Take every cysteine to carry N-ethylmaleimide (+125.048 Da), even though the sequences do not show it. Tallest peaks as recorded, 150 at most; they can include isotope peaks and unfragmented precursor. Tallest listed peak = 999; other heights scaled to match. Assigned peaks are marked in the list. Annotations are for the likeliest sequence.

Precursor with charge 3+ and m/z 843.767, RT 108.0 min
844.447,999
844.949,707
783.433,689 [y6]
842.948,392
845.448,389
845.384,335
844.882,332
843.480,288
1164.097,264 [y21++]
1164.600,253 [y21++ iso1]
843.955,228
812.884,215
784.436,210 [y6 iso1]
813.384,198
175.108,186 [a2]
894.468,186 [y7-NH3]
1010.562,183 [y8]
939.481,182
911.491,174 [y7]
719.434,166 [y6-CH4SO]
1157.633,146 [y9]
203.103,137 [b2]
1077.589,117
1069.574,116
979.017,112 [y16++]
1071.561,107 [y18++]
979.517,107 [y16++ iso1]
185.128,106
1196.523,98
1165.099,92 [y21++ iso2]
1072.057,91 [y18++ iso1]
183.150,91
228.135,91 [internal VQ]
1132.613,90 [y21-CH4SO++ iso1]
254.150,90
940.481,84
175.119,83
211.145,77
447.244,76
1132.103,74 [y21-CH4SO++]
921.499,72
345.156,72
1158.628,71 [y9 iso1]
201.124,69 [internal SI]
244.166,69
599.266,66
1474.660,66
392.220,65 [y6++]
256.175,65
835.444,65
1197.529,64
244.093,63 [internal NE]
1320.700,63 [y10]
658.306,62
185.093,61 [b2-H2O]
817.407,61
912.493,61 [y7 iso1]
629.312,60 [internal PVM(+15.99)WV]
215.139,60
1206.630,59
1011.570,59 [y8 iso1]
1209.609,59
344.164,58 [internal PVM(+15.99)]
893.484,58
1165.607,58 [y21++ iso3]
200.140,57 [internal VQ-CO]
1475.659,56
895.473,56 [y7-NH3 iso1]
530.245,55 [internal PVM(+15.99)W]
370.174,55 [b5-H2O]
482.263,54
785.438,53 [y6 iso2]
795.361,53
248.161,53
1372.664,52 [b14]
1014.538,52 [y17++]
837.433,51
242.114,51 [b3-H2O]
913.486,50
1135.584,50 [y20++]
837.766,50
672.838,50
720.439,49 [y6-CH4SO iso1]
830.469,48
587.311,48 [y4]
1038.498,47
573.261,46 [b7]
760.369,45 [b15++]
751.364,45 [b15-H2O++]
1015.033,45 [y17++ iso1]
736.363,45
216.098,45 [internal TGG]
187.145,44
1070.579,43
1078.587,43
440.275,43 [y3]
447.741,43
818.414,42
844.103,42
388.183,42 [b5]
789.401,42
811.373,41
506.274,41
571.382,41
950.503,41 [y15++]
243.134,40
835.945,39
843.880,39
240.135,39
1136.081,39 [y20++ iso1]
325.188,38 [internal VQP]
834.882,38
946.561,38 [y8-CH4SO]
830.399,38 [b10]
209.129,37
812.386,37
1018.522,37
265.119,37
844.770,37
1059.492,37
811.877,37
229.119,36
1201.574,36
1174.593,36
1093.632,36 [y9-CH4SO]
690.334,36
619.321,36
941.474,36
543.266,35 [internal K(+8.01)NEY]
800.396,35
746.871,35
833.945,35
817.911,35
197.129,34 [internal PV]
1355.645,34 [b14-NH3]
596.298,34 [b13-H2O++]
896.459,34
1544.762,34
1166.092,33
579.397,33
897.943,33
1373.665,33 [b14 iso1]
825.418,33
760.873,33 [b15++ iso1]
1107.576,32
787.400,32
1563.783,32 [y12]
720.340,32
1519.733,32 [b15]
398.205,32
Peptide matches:
  TTGGANAGSIK(+8.01)NEYFVQPVM(+15.99)WVK(+8.01) | near certain, 98%
Chemical formula: C101[13C]12H173N25[15N]4O34S; Calculated monoisotopic mass: 2528.2704 Da; Intensity explained: 40%; Bond coverage: 15 of 22; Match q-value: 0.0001; Species: Drosophila melanogaster

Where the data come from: Sampled organism(s): Drosophila melanogaster. Recorded for this sample: strain: S2R+; material: cells; silac mix: Hakai knockdown (heavy) vs lacZ control knockdown (light), forward. Protease used: trypsin. Spectra were recorded on Q Exactive Plus using HCD fragmentation.